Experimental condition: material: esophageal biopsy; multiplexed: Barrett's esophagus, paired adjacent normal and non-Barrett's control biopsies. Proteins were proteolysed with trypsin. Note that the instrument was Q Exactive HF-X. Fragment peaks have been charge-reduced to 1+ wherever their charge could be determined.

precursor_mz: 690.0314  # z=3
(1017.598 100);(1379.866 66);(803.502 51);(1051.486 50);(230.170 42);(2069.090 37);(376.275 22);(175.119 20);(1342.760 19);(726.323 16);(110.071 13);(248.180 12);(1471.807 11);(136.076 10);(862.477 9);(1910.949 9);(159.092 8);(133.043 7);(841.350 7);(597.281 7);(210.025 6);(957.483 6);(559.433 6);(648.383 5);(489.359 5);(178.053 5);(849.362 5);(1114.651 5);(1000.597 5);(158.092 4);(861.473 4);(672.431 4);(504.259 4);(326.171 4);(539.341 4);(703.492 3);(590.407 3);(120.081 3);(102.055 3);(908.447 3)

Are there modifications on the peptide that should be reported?
Yes, namely a TMT 6/10/11-plex tag on the N-terminus, a TMT 6/10/11-plex tag on K1 and carbamidomethylation on C11.

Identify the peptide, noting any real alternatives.
[TMT6plex]-K[TMT6plex]TDVDPLDEVC[Carbamidomethyl]YR (0.99)

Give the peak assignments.
102.055 imm E, 133.043 imm C(cam), 136.076 imm Y, 158.092 y1-NH3, 175.119 y1, 230.170 tag ion, 326.171 DPL internal, 559.433 a1, 597.281 y4, 726.323 y5, 803.502 b3, 841.350 y6, 1017.598 b5, 1051.486 y8, 1114.651 b6, 1342.760 b8, 1471.807 b9

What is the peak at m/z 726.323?
What appears at m/z 726.323 is y5, namely the last 5 residues (EVCYR), charge 1+.

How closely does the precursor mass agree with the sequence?
By calculation the m/z is 690.0310, which means an error of +0.5 ppm.

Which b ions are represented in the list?
b3, b5, b6, b8 and b9.

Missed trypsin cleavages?
1 missed: after K1.